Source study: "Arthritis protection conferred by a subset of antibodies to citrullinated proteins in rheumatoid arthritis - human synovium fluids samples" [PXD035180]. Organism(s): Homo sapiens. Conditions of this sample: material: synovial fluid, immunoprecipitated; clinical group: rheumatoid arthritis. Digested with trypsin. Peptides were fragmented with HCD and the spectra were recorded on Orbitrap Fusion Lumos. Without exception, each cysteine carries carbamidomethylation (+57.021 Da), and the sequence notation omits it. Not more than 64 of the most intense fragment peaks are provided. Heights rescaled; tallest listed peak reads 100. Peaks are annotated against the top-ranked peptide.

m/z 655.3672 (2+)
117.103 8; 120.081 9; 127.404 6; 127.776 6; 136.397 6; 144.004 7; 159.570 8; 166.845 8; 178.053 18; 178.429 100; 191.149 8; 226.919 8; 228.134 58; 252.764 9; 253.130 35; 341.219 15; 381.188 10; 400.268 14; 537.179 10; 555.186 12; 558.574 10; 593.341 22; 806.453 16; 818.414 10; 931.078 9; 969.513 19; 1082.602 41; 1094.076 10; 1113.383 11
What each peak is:
253.130  y2
381.188  y3
593.341  y5
806.453  y7
969.513  y8
1082.602  y9
228.134  b2
341.219  b3
Peptide matches:
1. VQLYNVVLQPH (0.99)
Mods: none
Error: +0.6 ppm
Backbone bonds with an ion: 6 of 10
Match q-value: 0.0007
Cleavage: one end was not made by the enzyme
Residues whose order the peaks leave open: V1-Q2, N5-V6, V7-L8, P10-H11